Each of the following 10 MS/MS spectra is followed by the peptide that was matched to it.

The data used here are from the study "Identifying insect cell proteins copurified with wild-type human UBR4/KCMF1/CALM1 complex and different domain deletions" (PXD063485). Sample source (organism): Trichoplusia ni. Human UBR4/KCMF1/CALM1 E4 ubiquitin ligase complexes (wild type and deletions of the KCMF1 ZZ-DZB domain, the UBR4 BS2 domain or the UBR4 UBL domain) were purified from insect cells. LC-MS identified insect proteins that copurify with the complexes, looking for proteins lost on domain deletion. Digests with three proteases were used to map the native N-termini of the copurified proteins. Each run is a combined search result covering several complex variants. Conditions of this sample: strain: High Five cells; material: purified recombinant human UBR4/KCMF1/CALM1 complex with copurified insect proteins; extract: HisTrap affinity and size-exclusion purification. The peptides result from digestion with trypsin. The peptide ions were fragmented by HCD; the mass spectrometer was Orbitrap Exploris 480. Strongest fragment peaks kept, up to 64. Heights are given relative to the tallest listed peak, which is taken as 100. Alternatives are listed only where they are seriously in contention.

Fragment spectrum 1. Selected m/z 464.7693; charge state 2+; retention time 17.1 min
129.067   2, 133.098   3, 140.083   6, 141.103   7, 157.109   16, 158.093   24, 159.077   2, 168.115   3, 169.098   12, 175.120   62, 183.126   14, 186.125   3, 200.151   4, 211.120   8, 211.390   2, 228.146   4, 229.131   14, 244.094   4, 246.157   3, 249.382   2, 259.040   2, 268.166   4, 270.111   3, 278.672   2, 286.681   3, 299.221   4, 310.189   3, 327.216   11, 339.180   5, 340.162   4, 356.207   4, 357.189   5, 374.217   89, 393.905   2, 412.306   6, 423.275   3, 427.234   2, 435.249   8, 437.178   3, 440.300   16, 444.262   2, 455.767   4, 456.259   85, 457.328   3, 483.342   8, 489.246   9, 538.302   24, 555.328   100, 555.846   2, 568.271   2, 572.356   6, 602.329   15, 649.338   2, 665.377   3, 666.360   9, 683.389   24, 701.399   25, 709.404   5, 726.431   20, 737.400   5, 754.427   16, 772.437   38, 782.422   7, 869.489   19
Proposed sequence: RAVLDQAR, 99%
Identified fragments:
175.12: y1 +R
246.16: y2 +A
374.22: y3 +Q
489.25: y4 +D
602.33: y5 +L
701.40: y6 +V
772.44: y7 +A
228.15: b2 +RA
327.22: b3 +V
440.30: b4 +L
555.33: b5 +D
683.39: b6 +Q
754.43: b7 +A
157.11: y1-H2O
158.09: y1-NH3
229.13: y2-NH3
356.21: y3-H2O
357.19: y3-NH3
211.12: b2-NH3
310.19: b3-NH3
423.28: b4-NH3
538.30: b5-NH3
665.38: b6-H2O
666.36: b6-NH3
737.40: b7-NH3
200.15: a2
299.22: a3
412.31: a4
726.43: a7
455.77: p-H2O++
456.26: p-NH3++
244.09: DQ internal

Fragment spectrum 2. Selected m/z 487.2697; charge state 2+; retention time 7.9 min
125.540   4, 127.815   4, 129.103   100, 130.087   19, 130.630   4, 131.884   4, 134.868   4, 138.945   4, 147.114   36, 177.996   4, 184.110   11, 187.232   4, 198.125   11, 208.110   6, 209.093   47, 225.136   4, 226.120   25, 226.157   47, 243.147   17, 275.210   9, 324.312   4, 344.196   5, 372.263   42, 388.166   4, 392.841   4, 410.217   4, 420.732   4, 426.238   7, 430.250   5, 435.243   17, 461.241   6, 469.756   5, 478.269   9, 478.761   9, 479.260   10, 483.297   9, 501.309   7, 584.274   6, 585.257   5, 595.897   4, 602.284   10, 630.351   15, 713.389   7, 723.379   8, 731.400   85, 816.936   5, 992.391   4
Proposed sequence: NKTEEPKK, 99%
Identified fragments:
147.11: y1 +K
275.21: y2 +K
372.26: y3 +P
501.31: y4 +E
630.35: y5 +E
731.40: y6 +T
430.25: y7++ +K
243.15: b2 +NK
344.20: b3 +T
602.28: b5 +EE
129.10: y1-H2O
130.09: y1-NH3
483.30: y4-H2O
713.39: y6-H2O
225.14: b2-H2O
226.12: b2-NH3
584.27: b5-H2O
585.26: b5-NH3
478.27: p-H2O++
478.76: p-NH3++
226.16: PK internal
479.26: p-NH3++ isotope

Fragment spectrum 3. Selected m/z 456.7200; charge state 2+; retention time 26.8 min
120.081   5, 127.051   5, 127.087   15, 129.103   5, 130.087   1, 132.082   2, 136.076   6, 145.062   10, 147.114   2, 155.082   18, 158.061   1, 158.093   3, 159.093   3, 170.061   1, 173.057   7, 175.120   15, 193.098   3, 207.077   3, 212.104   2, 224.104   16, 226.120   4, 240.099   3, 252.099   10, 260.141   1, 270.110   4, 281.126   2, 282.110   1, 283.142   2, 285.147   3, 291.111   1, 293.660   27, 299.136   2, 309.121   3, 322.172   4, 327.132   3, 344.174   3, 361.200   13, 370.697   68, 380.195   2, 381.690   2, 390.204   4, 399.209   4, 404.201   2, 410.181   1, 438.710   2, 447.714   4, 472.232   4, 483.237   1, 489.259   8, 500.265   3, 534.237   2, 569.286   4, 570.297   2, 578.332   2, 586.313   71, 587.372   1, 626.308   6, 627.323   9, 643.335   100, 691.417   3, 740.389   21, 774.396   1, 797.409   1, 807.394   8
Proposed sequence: DGPGPQWR, 99%
Identified fragments:
175.12: y1 +R
361.20: y2 +W
489.26: y3 +Q
586.31: y4 +P
293.66: y4++
643.34: y5 +G
322.17: y5++
740.39: y6 +P
370.70: y6++
797.41: y7 +G
399.21: y7++
173.06: b2 +DG
270.11: b3 +P
327.13: b4 +G
158.09: y1-NH3
344.17: y2-NH3
472.23: y3-NH3
569.29: y4-NH3
285.15: y4-NH3++
626.31: y5-NH3
252.10: b3-H2O
309.12: b4-H2O
534.24: b6-H2O
145.06: a2
299.14: a4
447.71: p-H2O++
127.09: GP-CO internal
155.08: GP internal
212.10: GPG internal
226.12: PQ internal
283.14: GPQ internal
380.20: PGPQ internal
159.09: imm(W)

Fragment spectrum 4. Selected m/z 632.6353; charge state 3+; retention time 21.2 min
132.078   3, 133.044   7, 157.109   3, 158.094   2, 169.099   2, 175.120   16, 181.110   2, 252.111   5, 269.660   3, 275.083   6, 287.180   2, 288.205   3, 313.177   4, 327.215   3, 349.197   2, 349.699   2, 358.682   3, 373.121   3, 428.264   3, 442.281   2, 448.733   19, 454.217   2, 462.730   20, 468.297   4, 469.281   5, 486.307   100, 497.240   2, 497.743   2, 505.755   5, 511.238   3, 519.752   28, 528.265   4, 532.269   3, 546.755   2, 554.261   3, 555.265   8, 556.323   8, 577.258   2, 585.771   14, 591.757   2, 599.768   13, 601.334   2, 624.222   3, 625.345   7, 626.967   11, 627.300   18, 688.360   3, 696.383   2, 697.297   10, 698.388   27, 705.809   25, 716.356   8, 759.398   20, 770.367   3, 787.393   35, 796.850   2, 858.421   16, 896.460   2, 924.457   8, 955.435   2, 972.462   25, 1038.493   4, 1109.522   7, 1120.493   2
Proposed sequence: RAVTQC(cam)AHNC(cam)PDPTLR, 99%
Identified fragments:
175.12: y1 +R
288.21: y2 +L
486.31: y4 +PT
601.33: y5 +D
698.39: y6 +P
349.70: y6++
858.42: y7 +C(cam)
972.46: y8 +N
1109.52: y9 +H
555.27: y9++
327.22: b3 +RAV
428.26: b4 +T
556.32: b5 +Q
716.36: b6 +C(cam)
358.68: b6++
787.39: b7 +A
924.46: b8 +H
462.73: b8++
1038.49: b9 +N
519.75: b9++
599.77: b10++ +C(cam)
705.81: b12++ +PD
157.11: y1-H2O
158.09: y1-NH3
468.30: y4-H2O
469.28: y4-NH3
955.44: y8-NH3
546.76: y9-NH3++
269.66: b5-H2O++
770.37: b7-NH3
454.22: b8-NH3++
511.24: b9-NH3++
697.30: b12-NH3++
688.36: a6
759.40: a7
896.46: a8
626.97: p-NH3+++
252.11: HN internal
275.08: NC(cam) internal
373.12: C(cam)PD internal
133.04: imm(C(cam))
627.30: p-NH3+++ isotope

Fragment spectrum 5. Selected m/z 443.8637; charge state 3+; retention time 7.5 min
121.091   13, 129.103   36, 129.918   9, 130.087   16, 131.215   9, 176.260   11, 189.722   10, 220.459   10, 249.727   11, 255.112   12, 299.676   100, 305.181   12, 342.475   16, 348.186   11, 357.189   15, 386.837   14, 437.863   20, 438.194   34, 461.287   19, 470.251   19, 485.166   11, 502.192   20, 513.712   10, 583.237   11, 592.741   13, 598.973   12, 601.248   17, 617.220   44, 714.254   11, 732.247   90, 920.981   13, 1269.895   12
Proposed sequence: DRDDDDHRASK, 99%
Identified fragments:
305.18: y3 +ASK
461.29: y4 +R
299.68: y5++ +H
357.19: y6++ +D
502.19: b4
617.22: b5 +D
732.25: b6 +D
129.10: y1-H2O
130.09: y1-NH3
348.19: y6-H2O++
255.11: b2-NH3
485.17: b4-NH3
583.24: b10-H2O++
437.86: p-H2O+++
438.19: p-NH3+++

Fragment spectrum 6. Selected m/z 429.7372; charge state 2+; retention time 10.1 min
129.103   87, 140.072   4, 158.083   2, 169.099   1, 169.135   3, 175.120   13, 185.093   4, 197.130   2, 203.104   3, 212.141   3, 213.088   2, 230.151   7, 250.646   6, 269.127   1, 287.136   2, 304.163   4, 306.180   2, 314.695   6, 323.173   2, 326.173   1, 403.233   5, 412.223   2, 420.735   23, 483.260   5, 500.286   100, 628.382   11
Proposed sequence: ETKPVER, 99%
Identified fragments:
175.12: y1 +R
304.16: y2 +E
403.23: y3 +V
500.29: y4 +P
250.65: y4++
628.38: y5 +K
314.70: y5++
287.14: y2-NH3
483.26: y4-NH3
306.18: y5-NH3++
213.09: b2-H2O
203.10: a2
420.74: p-H2O++
169.14: PV-CO internal
197.13: PV internal
212.14: TK-H2O internal
230.15: TK internal
326.17: PVE internal

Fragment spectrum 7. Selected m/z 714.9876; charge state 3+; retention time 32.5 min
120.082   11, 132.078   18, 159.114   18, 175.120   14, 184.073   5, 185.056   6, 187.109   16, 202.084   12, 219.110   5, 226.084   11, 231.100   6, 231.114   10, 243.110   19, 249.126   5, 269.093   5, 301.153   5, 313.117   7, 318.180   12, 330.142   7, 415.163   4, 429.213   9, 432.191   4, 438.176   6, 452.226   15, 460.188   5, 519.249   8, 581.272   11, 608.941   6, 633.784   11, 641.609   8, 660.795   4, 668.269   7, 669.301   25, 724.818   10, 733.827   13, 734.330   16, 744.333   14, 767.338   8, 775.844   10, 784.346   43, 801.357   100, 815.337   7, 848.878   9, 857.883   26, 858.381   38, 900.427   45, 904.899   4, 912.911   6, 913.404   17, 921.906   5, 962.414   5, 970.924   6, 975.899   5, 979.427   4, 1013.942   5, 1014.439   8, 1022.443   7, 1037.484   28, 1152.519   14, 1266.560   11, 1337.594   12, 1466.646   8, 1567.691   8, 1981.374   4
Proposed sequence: VSNQFTEANDHVGYENYR, 99%
Identified fragments:
175.12: y1 +R
452.23: y3 +NY
581.27: y4 +E
744.33: y5 +Y
801.36: y6 +G
900.43: y7 +V
1037.48: y8 +H
519.25: y8++
1152.52: y9 +D
1266.56: y10 +N
633.78: y10++
1337.59: y11 +A
669.30: y11++
1466.65: y12 +E
733.83: y12++
1567.69: y13 +T
784.35: y13++
857.88: y14++ +F
921.91: y15++ +Q
1022.44: y17++ +SN
187.11: b2 +VS
301.15: b3 +N
429.21: b4 +Q
660.80: y11-NH3++
724.82: y12-H2O++
848.88: y14-H2O++
912.91: y15-H2O++
913.40: y15-NH3++
1013.94: y17-NH3++
159.11: a2
184.07: SN-H2O internal
202.08: SN internal
231.10: TE internal
231.11: FT-H2O internal
243.11: NQ internal
249.13: FT internal
330.14: SNQ internal
438.18: ANDH internal
120.08: imm(F)
734.33: y12++ isotope
858.38: y14++ isotope
1014.44: y17-NH3++ isotope

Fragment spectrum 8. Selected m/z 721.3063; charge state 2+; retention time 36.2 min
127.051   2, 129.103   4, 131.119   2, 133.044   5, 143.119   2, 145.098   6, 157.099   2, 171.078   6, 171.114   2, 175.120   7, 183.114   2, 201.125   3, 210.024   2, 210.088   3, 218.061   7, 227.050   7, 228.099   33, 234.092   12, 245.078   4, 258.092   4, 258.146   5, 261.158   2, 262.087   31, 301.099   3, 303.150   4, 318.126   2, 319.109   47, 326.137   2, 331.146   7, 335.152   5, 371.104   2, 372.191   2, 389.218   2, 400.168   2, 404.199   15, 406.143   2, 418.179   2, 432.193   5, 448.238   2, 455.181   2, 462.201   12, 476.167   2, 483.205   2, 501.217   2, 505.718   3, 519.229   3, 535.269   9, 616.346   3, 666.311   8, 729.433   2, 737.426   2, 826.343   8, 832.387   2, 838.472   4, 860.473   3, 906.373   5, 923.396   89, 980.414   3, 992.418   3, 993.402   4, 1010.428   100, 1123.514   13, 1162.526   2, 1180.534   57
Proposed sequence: TC(cam)GISPC(cam)MSIC(cam)R, 99%
Identified fragments:
175.12: y1 +R
335.15: y2 +C(cam)
448.24: y3 +I
535.27: y4 +S
666.31: y5 +M
826.34: y6 +C(cam)
923.40: y7 +P
462.20: y7++
1010.43: y8 +S
505.72: y8++
1123.51: y9 +I
1180.53: y10 +G
262.09: b2 +TC(cam)
319.11: b3 +G
432.19: b4 +I
519.23: b5 +S
318.13: y2-NH3
906.37: y7-NH3
992.42: y8-H2O
993.40: y8-NH3
1162.53: y10-H2O
301.10: b3-H2O
501.22: b5-H2O
234.09: a2
404.20: a4
143.12: GI-CO internal
171.11: GI internal
183.11: IS-H2O internal
201.13: IS internal
218.06: C(cam)G internal
258.09: PC(cam) internal
258.15: GIS internal
331.15: C(cam)GI internal
418.18: C(cam)GIS internal
476.17: SPC(cam)M internal
133.04: imm(C(cam))

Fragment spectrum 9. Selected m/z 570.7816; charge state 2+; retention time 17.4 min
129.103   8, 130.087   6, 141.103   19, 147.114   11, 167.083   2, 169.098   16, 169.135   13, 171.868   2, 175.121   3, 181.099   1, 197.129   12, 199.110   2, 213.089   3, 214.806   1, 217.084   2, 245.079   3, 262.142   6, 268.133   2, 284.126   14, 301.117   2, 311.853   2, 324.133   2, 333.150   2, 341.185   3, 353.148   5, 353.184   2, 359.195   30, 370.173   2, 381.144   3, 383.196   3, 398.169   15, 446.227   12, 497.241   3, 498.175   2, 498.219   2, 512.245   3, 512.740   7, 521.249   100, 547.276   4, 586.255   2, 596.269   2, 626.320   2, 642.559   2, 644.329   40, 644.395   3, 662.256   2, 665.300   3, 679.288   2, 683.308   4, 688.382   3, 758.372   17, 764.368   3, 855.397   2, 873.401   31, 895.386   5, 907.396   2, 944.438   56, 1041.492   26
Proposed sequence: VPADNPTSPDK, 99%
Identified fragments:
147.11: y1 +K
262.14: y2 +D
359.20: y3 +P
446.23: y4 +S
547.28: y5 +T
644.33: y6 +P
758.37: y7 +N
873.40: y8 +D
944.44: y9 +A
1041.49: y10 +P
521.25: y10++
197.13: b2 +VP
383.20: b4 +AD
497.24: b5 +N
129.10: y1-H2O
130.09: y1-NH3
341.19: y3-H2O
626.32: y6-H2O
855.40: y8-H2O
512.25: y10-H2O++
512.74: y10-NH3++
764.37: b8-H2O
169.14: a2
141.10: PA-CO internal
169.10: PA internal
181.10: PT-H2O internal
199.11: PT internal
213.09: PD internal
284.13: PAD internal
301.12: ADN internal
398.17: PADN internal
498.22: PTSPD internal
596.27: PADNPT internal

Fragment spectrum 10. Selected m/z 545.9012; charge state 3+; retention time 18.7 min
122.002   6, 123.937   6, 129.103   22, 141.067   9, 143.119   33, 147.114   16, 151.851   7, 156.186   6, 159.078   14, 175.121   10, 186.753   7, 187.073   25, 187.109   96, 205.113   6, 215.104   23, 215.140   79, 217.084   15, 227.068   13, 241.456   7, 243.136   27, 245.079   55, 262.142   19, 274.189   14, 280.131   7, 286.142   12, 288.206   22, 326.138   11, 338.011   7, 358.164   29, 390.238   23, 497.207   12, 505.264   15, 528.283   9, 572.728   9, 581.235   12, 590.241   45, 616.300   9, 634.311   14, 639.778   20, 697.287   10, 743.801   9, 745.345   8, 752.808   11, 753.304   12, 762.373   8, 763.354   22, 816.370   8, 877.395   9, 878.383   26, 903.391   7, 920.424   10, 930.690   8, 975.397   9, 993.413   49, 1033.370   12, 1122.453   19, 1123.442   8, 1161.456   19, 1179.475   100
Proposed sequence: IEDVGEDDEEDKDK, 99%
Identified fragments:
147.11: y1 +K
262.14: y2 +D
390.24: y3 +K
505.26: y4 +D
634.31: y5 +E
763.35: y6 +E
878.38: y7 +D
993.41: y8 +D
497.21: y8++
1122.45: y9 +E
1179.48: y10 +G
590.24: y10++
639.78: y11++ +V
697.29: y12++ +D
243.14: b2 +IE
358.16: b3 +D
129.10: y1-H2O
187.11: y3-NH3++
616.30: y5-H2O
745.35: y6-H2O
975.40: y8-H2O
1161.46: y10-H2O
581.24: y10-H2O++
752.81: y13-H2O++
753.30: y13-NH3++
215.14: a2
159.08: GE-CO internal
187.07: GE internal
215.10: DV internal
217.08: ED-CO internal
227.07: ED-H2O internal
245.08: ED internal
286.14: VGE internal